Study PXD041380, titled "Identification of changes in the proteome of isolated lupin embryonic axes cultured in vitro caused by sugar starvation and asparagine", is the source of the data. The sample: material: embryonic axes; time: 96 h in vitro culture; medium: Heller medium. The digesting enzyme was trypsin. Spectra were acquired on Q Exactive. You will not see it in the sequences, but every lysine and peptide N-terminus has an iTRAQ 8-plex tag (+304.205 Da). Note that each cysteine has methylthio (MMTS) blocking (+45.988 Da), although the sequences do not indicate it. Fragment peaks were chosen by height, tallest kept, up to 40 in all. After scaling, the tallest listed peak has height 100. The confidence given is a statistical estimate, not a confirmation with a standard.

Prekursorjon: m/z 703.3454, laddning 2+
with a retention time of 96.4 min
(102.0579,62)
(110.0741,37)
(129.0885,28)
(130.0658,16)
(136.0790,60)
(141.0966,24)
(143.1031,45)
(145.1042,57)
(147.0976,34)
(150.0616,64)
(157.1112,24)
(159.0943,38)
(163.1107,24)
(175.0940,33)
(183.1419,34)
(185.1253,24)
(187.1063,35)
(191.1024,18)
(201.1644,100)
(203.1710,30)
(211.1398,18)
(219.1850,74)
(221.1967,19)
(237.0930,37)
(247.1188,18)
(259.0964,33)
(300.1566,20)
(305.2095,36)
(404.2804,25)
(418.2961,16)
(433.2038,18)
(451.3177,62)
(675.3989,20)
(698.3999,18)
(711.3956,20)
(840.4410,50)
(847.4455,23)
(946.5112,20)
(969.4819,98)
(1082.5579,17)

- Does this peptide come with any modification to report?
  No modification to report.

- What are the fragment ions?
  y2 +SM at 237.0930, b4 at 711.3956, b5 +E at 840.4410, b6 +E at 969.4819, b7 +I at 1082.5579, intact tag at 305.2095

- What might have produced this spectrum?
  TFSAEEISSM (confidence 99%)

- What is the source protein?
  Heat shock 70 kDa protein (Lalb_Chr13g0300741, A0A6A4PJK5, Lupinus albus), residues 116 to 125.